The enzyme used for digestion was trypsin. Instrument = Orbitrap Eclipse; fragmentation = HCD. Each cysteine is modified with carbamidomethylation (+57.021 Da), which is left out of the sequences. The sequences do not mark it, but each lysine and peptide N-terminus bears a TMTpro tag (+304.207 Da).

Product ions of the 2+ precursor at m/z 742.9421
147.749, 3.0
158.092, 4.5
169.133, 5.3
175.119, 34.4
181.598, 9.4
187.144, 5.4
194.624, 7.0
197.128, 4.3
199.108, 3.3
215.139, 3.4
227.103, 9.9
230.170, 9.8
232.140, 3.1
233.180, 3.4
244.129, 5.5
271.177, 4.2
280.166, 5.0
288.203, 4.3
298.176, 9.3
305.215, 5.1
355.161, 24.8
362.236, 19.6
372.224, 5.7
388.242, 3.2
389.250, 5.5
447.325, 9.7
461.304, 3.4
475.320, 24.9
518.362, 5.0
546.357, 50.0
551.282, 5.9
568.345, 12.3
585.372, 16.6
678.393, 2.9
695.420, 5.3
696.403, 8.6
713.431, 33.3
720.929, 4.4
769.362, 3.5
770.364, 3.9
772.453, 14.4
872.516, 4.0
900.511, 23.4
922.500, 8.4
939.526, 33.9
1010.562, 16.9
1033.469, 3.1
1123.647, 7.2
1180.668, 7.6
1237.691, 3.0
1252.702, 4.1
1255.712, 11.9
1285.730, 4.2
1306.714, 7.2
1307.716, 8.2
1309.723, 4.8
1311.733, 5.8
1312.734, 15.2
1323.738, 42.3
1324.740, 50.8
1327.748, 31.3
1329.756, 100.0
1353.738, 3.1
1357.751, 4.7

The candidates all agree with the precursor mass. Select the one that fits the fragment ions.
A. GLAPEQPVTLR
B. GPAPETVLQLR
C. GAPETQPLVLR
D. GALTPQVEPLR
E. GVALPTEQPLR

Candidate A: GLAPEQPVTLR.

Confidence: almost certain
Matched peaks:
* 158.092 = y1-NH3
* 169.133 = int. PV-CO
* 175.119 = y1
* 187.144 = int. TL-CO
* 197.128 = int. PV
* 199.108 = int. PE-CO
* 215.139 = int. TL
* 227.103 = int. PE
* 271.177 = y2-NH3
* 280.166 = int. PVT-H2O
* 288.203 = y2
* 298.176 = int. PVT
* 305.215 = whole tag
* 355.161 = int. PEQ
* 362.236 = b1
* 372.224 = y3-NH3
* 389.250 = y3
* 447.325 = a2
* 475.320 = b2
* 518.362 = a3
* 546.357 = b3
* 551.282 = int. PEQPV
* 568.345 = y5-NH3
* 585.372 = y5
* 695.420 = y6-H2O
* 696.403 = y6-NH3
* 713.431 = y6
* 772.453 = b5
* 872.516 = a6
* 900.511 = b6
* 922.500 = y8-NH3
* 939.526 = y8
* 1010.562 = y9
* 1123.647 = y10